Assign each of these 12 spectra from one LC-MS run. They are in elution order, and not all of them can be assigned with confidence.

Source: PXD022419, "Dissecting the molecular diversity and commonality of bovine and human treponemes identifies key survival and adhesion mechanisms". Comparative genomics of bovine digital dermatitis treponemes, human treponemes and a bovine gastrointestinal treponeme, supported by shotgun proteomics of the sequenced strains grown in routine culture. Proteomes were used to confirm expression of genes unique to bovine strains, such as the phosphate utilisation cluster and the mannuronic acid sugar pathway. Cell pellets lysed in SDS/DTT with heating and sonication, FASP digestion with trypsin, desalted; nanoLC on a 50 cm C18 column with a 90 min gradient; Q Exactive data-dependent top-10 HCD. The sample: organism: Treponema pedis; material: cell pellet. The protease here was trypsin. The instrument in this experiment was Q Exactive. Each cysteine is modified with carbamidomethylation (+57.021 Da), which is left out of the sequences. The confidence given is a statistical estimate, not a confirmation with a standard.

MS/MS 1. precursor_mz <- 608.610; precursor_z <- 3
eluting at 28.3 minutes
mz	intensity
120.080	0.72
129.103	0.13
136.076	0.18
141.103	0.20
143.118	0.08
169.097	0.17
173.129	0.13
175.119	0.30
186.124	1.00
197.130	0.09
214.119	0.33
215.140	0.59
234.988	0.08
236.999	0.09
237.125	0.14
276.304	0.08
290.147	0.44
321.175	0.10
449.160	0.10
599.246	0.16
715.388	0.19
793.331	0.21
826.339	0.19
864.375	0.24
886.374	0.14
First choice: NVGLDNSM(+15.99)IAGHGHDDR (0.90)
Peak identities: 175.119 = y1+ | 290.147 = y2+ | 599.246 = y5+ | 793.331 = y7+ | 864.375 = y8+ | 214.119 = b2+ | 186.124 = a2+

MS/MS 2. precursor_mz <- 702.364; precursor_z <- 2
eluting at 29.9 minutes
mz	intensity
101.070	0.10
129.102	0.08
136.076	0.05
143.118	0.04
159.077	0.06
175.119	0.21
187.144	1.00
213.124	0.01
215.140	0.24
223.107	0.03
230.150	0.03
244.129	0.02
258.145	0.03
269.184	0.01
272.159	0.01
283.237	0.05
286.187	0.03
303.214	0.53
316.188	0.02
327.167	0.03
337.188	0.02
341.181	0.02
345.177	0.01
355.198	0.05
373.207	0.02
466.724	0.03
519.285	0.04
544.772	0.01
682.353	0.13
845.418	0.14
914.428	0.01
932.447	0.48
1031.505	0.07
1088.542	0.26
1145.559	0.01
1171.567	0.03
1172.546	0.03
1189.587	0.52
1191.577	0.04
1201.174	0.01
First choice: TITGVSYYTDKR (0.99)
Peak identities: 175.119 = y1+ | 303.214 = y2+ | 519.285 = y4+ | 682.353 = y5+ | 845.418 = y6+ | 932.447 = y7+ | 466.724 = y7++ | 1031.505 = y8+ | 1088.542 = y9+ | 544.772 = y9++ | 1189.587 = y10+ | 215.140 = b2+ | 316.188 = b3+ | 373.207 = b4+ | 286.187 = y2-NH3+ | 914.428 = y7-H2O+ | 1171.567 = y10-H2O+ | 1172.546 = y10-NH3+ | 355.198 = b4-H2O+ | 187.144 = a2+ | 159.077 = int. TG | 244.129 = int. DK | 258.145 = int. TGV | 272.159 = int. ITG | 327.167 = int. TDK-H2O | 345.177 = int. TDK | 136.076 = Y immonium

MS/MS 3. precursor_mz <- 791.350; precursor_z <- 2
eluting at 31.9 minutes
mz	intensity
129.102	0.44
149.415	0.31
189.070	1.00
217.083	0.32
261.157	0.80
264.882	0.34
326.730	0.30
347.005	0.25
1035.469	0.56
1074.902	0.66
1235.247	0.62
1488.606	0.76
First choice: MGASEAGCSDELINK (0.60)
Peak identities: 261.157 = y2+ | 1035.469 = y9+ | 189.070 = b2+ | 129.102 = y1-H2O+

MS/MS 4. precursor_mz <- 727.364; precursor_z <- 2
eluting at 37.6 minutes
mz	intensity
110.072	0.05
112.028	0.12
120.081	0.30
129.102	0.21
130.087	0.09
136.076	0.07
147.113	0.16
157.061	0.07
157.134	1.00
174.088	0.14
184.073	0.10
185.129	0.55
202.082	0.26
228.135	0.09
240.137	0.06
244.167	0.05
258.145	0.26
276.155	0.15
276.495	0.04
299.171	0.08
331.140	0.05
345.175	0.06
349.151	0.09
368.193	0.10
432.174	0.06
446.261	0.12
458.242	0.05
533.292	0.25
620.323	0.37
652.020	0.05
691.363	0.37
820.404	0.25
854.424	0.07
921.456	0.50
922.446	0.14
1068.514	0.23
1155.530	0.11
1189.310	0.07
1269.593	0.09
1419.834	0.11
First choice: ALNSFTEASSGIEK (0.99)
Peak identities: 147.113 = y1+ | 276.155 = y2+ | 446.261 = y4+ | 533.292 = y5+ | 620.323 = y6+ | 691.363 = y7+ | 820.404 = y8+ | 921.456 = y9+ | 1068.514 = y10+ | 1269.593 = y12+ | 185.129 = b2+ | 299.171 = b3+ | 129.102 = y1-H2O+ | 130.087 = y1-NH3+ | 258.145 = y2-H2O+ | 368.193 = b4-H2O+ | 157.134 = a2+ | 174.088 = int. NS-CO | 184.073 = int. NS-H2O | 202.082 = int. NS | 228.135 = int. LN | 331.140 = int. NSF-H2O | 345.175 = int. SSGI | 349.151 = int. NSF | 120.081 = F immonium

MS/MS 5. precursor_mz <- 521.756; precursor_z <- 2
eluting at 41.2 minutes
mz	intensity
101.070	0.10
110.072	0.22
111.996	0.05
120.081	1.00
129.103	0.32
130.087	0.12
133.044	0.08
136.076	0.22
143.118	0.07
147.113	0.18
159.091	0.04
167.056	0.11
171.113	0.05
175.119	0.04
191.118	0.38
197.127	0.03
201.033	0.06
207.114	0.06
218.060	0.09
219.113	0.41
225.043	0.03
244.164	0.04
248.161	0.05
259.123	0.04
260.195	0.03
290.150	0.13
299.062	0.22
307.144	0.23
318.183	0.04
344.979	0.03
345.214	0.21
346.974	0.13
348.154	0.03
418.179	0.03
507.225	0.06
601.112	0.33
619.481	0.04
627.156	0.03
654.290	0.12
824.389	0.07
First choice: AFAVFAECK (0.99)
Peak identities: 147.113 = y1+ | 307.144 = y2+ | 507.225 = y4+ | 654.290 = y5+ | 824.389 = y7+ | 219.113 = b2+ | 290.150 = b3+ | 129.103 = y1-H2O+ | 130.087 = y1-NH3+ | 418.179 = y3-H2O+ | 191.118 = a2+ | 143.118 = int. AV-CO | 171.113 = int. AV | 318.183 = int. FAV | 348.154 = int. FAE | 120.081 = F immonium | 133.044 = C(cam) immonium

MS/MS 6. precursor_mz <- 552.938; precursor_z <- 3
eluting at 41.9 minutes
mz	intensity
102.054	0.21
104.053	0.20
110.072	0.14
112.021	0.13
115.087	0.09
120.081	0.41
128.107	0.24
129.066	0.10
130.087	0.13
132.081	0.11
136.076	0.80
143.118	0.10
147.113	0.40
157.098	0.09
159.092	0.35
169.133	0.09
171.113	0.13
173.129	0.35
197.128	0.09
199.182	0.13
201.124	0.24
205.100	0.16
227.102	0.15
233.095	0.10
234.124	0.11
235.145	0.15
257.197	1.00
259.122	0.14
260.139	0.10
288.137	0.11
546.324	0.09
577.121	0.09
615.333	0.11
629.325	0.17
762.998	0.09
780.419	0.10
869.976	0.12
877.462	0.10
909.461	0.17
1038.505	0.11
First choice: VTMTWEEAYEAAKK (0.90)
Peak identities: 147.113 = y1+ | 546.324 = y5+ | 780.419 = y7+ | 909.461 = y8+ | 1038.505 = y9+ | 201.124 = b2+ | 130.087 = y1-NH3+ | 257.197 = y2-H2O+ | 173.129 = a2+ | 102.054 = E immonium | 104.053 = M immonium | 136.076 = Y immonium | 159.092 = W immonium

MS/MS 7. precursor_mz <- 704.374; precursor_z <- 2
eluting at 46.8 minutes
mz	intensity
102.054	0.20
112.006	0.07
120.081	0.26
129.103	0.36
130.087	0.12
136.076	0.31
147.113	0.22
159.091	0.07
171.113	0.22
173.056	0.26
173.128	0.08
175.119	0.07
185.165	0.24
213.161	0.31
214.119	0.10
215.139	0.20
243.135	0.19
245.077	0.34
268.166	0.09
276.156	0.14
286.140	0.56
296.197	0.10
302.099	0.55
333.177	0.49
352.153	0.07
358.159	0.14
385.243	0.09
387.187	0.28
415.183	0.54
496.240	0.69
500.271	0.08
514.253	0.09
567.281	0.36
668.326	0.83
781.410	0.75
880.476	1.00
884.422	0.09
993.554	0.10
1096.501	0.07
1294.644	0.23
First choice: IGDEIVITAYGEK (0.99)
Peak identities: 147.113 = y1+ | 276.156 = y2+ | 333.177 = y3+ | 496.240 = y4+ | 567.281 = y5+ | 668.326 = y6+ | 781.410 = y7+ | 880.476 = y8+ | 993.554 = y9+ | 1294.644 = y12+ | 171.113 = b2+ | 286.140 = b3+ | 415.183 = b4+ | 129.103 = y1-H2O+ | 130.087 = y1-NH3+ | 387.187 = a4+ | 173.056 = int. GD | 185.165 = int. IV-CO | 213.161 = int. IV | 215.139 = int. IT | 243.135 = int. EI | 245.077 = int. DE | 302.099 = int. GDE | 358.159 = int. DEI | 385.243 = int. VITA | 102.054 = E immonium | 136.076 = Y immonium

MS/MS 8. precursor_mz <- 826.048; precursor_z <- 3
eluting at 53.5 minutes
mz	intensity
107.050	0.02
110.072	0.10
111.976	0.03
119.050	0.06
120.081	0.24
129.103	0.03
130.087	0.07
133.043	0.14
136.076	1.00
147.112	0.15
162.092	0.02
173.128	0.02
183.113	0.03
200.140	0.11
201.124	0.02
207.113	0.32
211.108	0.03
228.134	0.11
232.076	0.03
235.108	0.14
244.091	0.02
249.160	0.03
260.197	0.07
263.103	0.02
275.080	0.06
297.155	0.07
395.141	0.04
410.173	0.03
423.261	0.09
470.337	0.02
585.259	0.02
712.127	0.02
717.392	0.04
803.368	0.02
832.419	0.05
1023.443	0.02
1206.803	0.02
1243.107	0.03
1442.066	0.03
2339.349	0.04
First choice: YACNLAAHGTNNEDIDFFYIK (0.90)
Peak identities: 147.112 = y1+ | 260.197 = y2+ | 423.261 = y3+ | 717.392 = y5+ | 832.419 = y6+ | 235.108 = b2+ | 395.141 = b3+ | 129.103 = y1-H2O+ | 130.087 = y1-NH3+ | 207.113 = a2+ | 200.140 = int. NL-CO | 228.134 = int. NL | 232.076 = int. AC | 244.091 = int. NE | 263.103 = int. DF | 275.080 = int. CN | 410.173 = int. DFF | 110.072 = H immonium | 120.081 = F immonium | 133.043 = C(cam) immonium | 136.076 = Y immonium

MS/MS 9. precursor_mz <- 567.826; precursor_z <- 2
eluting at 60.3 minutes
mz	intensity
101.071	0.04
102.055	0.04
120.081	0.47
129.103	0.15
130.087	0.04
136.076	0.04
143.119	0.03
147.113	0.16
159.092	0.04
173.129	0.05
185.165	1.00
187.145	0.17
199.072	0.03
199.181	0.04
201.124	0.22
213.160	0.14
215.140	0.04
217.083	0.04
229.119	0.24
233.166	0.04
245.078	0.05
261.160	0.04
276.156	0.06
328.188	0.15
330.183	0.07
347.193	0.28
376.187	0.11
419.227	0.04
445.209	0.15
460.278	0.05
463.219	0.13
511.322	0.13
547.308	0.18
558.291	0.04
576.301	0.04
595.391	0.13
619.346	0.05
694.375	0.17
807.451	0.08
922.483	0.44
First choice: VIDLFSLAEK (0.99)
Peak identities: 147.113 = y1+ | 276.156 = y2+ | 347.193 = y3+ | 460.278 = y4+ | 547.308 = y5+ | 694.375 = y6+ | 807.451 = y7+ | 922.483 = y8+ | 213.160 = b2+ | 328.188 = b3+ | 129.103 = y1-H2O+ | 130.087 = y1-NH3+ | 185.165 = a2+ | 173.129 = int. SL-CO | 201.124 = int. SL | 229.119 = int. ID | 233.166 = int. LF-CO | 261.160 = int. LF | 376.187 = int. DLF | 419.227 = int. FSLA | 463.219 = int. DLFS | 102.055 = E immonium | 120.081 = F immonium

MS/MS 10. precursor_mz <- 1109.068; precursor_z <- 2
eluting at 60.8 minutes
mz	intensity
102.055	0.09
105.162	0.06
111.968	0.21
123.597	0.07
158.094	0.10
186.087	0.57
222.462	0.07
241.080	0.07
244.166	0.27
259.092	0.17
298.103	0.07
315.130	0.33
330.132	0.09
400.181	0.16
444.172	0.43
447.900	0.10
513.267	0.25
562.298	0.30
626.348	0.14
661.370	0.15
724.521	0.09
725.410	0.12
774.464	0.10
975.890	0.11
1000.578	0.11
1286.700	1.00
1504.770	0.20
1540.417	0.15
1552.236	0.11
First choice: NAEEVGLSMPSSQIIVFGNPK (0.90)
Peak identities: 244.166 = y2+ | 562.298 = y5+ | 661.370 = y6+ | 1286.700 = y12+ | 1504.770 = y14+ | 186.087 = b2+ | 315.130 = b3+ | 444.172 = b4+ | 298.103 = b3-NH3+ | 158.094 = a2+ | 241.080 = int. EE-H2O | 259.092 = int. EE | 330.132 = int. AEE | 400.181 = int. PSSQ | 513.267 = int. PSSQI | 626.348 = int. PSSQII | 102.055 = E immonium

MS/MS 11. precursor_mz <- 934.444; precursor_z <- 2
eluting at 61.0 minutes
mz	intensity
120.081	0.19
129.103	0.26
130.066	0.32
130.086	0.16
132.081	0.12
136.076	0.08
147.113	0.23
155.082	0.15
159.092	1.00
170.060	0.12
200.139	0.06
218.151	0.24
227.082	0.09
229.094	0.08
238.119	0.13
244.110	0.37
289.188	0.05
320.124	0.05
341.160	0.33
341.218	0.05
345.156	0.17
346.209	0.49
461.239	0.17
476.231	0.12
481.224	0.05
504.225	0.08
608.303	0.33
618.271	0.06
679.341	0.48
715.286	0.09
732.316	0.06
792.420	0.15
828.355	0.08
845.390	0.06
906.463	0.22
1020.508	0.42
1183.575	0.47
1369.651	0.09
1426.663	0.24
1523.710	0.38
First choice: WGTPGWYNNLAFDGAAK (0.99)
Peak identities: 147.113 = y1+ | 218.151 = y2+ | 289.188 = y3+ | 346.209 = y4+ | 461.239 = y5+ | 608.303 = y6+ | 679.341 = y7+ | 792.420 = y8+ | 906.463 = y9+ | 1020.508 = y10+ | 1183.575 = y11+ | 1369.651 = y12+ | 1426.663 = y13+ | 1523.710 = y14+ | 244.110 = b2+ | 345.156 = b3+ | 129.103 = y1-H2O+ | 130.086 = y1-NH3+ | 200.139 = y2-H2O+ | 481.224 = b5-H2O+ | 155.082 = int. PG | 229.094 = int. NN | 320.124 = int. FDG | 341.160 = int. PGW | 504.225 = int. PGWY | 618.271 = int. PGWYN | 120.081 = F immonium | 136.076 = Y immonium | 159.092 = W immonium

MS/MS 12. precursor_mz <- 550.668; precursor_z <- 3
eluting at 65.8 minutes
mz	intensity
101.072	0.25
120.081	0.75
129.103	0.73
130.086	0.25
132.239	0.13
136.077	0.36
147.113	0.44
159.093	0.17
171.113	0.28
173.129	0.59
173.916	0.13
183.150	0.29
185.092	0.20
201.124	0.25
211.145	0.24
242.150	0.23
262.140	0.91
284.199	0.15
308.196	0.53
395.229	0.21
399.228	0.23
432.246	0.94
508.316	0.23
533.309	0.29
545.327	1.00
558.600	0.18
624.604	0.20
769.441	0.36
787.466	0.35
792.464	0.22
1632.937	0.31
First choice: ISPPLVGSIQILGIDK (0.90)
Peak identities: 147.113 = y1+ | 262.140 = y2+ | 432.246 = y4+ | 545.327 = y5+ | 201.124 = b2+ | 395.229 = b4+ | 508.316 = b5+ | 129.103 = y1-H2O+ | 130.086 = y1-NH3+ | 769.441 = y7-NH3+ | 173.129 = a2+ | 171.113 = int. LG | 183.150 = int. PL-CO | 185.092 = int. SP | 211.145 = int. PL | 242.150 = int. IQ | 284.199 = int. ILG | 308.196 = int. PPL | 101.072 = Q immonium